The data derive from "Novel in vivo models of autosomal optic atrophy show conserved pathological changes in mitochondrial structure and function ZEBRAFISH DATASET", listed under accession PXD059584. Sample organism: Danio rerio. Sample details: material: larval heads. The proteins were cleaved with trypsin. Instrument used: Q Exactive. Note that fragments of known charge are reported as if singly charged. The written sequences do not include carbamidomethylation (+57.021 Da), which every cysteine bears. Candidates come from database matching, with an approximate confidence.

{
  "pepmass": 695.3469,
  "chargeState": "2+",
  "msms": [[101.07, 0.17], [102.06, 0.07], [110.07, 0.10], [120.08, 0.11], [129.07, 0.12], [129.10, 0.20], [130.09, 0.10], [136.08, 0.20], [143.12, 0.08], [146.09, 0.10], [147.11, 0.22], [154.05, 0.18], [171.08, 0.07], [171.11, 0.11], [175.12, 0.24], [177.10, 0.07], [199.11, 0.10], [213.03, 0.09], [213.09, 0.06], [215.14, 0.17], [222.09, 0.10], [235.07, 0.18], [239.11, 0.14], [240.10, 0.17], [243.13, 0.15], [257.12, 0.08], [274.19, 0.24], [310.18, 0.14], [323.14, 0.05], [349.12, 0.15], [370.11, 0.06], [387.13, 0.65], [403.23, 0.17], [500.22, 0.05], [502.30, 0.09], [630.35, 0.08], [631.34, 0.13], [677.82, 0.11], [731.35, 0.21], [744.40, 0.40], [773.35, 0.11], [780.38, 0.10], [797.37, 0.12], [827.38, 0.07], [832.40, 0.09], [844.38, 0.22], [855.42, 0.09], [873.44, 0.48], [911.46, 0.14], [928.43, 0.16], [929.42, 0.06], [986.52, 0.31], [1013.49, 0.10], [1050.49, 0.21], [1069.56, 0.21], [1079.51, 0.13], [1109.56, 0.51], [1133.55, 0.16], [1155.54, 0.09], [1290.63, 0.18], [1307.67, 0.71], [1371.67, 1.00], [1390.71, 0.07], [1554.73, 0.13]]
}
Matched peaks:
175.12,y1 +R
274.19,y2 +V
403.23,y3 +E
502.30,y4 +V
630.35,y5 +Q
744.40,y6 +N
873.44,y7 +E
986.52,y8 +L
1133.55,y9 +M[Oxidation]
257.12,b2 +QQ
855.42,y7-H2O
1069.56,y9-CH4SO
239.11,b2-H2O
240.10,b2-NH3
387.13,b3-NH3
500.22,b4-NH3
101.07,a1
102.06,imm E
Candidate sequences:
1. QQM[Oxidation]LENQVEVR, probable, 90%
Share of listed intensity explained: 33%
Backbone bonds with an ion: 9 of 10
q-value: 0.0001
Protein: Spectrin beta chain (sptbn1, A0AB13A3L2)
Position in protein: 1343-1353